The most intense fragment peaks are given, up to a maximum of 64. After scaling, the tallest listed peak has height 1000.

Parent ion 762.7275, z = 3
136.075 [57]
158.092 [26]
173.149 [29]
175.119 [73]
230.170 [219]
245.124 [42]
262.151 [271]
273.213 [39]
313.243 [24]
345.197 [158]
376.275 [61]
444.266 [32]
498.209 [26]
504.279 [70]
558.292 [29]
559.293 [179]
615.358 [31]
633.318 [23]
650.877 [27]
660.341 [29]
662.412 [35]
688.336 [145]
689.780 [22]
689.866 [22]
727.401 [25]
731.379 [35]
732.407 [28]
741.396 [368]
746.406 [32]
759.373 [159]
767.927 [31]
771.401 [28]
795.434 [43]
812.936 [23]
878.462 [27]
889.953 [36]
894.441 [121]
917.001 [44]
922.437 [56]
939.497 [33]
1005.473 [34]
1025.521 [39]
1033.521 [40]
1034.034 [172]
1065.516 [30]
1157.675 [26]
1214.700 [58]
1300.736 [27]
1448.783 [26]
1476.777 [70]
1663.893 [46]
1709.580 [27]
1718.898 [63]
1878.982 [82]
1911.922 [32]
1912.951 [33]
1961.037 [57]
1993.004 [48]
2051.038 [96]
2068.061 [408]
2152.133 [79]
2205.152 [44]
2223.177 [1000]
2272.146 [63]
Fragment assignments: {"175.119": "y(1)", "262.151": "y(2)", "504.279": "y(4)", "633.318": "y(5)", "746.406": "y(6)", "345.197": "b(1)", "444.266": "b(2)", "559.293": "b(3)", "688.336": "b(4)", "759.373": "b(5)", "922.437": "b(6)", "158.092": "y(1)-NH3", "245.124": "y(2)-NH3", "1300.736": "y(9)-CH4SO", "1663.893": "y(12)-CH4SO", "1005.473": "b(7)-CH4SO", "1476.777": "b(9)-CH4SO", "1718.898": "b(11)-CH4SO", "939.497": "b(12)-H2O^2", "1961.037": "b(13)-CH4SO", "660.341": "a(4)", "731.379": "a(5)", "894.441": "a(6)", "741.396": "p-CH4SO^3", "136.075": "immonium Y", "230.170": "tag ion"}
Match: [TMT6plex]-DVDEAYM[Oxidation]NK[TMT6plex]IELESR - very strong
Bond coverage: 11 of 14
Residues whose order the peaks leave open: M7-K9, L12-E13

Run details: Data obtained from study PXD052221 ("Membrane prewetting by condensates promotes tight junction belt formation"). Derived from Canis lupus familiaris. Proteolysis was carried out with trypsin. Which instrument? Orbitrap Fusion Lumos.